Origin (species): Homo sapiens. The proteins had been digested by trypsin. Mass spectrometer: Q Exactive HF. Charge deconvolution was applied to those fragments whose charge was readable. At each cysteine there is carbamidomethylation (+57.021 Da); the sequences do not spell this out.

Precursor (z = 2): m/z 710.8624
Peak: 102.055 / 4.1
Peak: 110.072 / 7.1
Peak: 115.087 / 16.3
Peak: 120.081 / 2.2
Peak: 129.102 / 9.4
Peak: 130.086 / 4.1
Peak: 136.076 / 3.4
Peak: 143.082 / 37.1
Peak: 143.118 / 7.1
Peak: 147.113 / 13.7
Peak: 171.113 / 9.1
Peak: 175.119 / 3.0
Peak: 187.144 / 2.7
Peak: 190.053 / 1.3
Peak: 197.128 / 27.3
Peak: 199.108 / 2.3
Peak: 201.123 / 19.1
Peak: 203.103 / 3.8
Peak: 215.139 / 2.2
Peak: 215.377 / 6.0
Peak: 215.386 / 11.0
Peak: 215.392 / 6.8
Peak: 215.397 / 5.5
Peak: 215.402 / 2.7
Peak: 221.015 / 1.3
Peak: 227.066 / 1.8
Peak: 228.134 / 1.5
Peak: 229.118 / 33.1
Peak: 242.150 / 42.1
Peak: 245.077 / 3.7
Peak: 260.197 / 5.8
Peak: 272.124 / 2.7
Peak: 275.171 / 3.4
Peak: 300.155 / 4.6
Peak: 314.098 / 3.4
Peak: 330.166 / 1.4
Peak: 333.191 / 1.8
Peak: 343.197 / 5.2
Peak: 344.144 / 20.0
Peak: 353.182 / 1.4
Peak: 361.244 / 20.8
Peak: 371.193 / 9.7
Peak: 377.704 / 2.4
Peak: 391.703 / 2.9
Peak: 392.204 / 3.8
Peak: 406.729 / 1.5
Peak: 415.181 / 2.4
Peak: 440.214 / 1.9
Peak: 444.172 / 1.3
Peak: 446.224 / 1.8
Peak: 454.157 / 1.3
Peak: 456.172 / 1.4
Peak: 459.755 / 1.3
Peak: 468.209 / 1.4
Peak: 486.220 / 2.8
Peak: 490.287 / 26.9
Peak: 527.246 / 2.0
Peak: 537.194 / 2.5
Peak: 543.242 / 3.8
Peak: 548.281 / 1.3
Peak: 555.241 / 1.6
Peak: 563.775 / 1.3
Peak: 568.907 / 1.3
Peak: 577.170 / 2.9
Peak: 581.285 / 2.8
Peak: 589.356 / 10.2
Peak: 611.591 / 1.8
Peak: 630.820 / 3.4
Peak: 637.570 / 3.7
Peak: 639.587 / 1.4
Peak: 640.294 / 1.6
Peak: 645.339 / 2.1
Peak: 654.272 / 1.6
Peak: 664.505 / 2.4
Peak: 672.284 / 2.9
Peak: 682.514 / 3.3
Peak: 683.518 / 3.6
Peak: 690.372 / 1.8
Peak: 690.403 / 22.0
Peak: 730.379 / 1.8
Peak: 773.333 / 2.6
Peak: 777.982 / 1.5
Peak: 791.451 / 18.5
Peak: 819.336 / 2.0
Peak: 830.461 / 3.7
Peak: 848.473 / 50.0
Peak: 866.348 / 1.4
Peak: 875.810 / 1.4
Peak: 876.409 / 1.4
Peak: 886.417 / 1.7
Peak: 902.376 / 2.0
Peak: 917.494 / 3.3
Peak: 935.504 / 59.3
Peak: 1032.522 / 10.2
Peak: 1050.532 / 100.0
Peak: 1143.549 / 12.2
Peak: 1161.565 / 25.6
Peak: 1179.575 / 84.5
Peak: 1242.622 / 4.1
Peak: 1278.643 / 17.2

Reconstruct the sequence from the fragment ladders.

The precursor at m/z 710.8624, charge 2+, has a neutral mass of 1419.710 Da.

Starting from water plus a proton (19.018), the y series reads from the C-terminus:
y1 147.113: +128.095 = K
y2 260.197: +113.084 = L/I
y3 361.244: +101.047 = T
y4 490.287: +129.043 = E
y5 589.356: +99.069 = V
y6 690.403: +101.047 = T
y7 791.451: +101.048 = T
y8 848.473: +57.022 = G
y9 935.504: +87.031 = S
y10 1050.532: +115.028 = D
y11 1179.575: +129.043 = E
y12 1278.643: +99.068 = V
Step from the final y ion to the whole peptide (MH+): 142.07 = maybe A + A

In the b series, reading runs from the N-terminus and begins at a proton (1.007):
b2 143.082: +142.075 = maybe A + A
b3 242.150: +99.068 = V
b4 371.193: +129.043 = E
b5 486.220: +115.027 = D

Reading, N- to C-terminus: <gap 142.075>VEDSGTTVETLK (unresolved stretches are given as masses). Any L could be I.

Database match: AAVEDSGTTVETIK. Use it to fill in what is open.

- AA: calculated 142.074, observed 142.075
Calculated mass 1419.709 Da; observed 1419.710 Da.

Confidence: 99%
Fragment assignments:
imm E	102.055
a2	115.087
y1-H2O	129.102
y1-NH3	130.086
b2	143.082
int AV-CO	143.118
y1	147.113
int AV	171.113
int TI-CO	187.144
int TI-H2O	197.128
int TV	201.123
int TT	203.103
int TI	215.139
int ED-H2O	227.066
int VE	229.118
b3	242.150
int ED	245.077
y2	260.197
int AVE	300.155
int TVE	330.166
a4	343.197
int VED	344.144
b4-H2O	353.182
y3	361.244
b4	371.193
int AVED	415.181
b5-H2O	468.209
b5	486.220
y4	490.287
b6-H2O	555.241
y11-H2O++	581.285
y5	589.356
y12-H2O++	630.820
y6	690.403
y7	791.451
y8-H2O	830.461
y8	848.473
y9-H2O	917.494
y9	935.504
y10-H2O	1032.522
y10	1050.532
y11-H2O	1161.565
y11	1179.575
y12	1278.643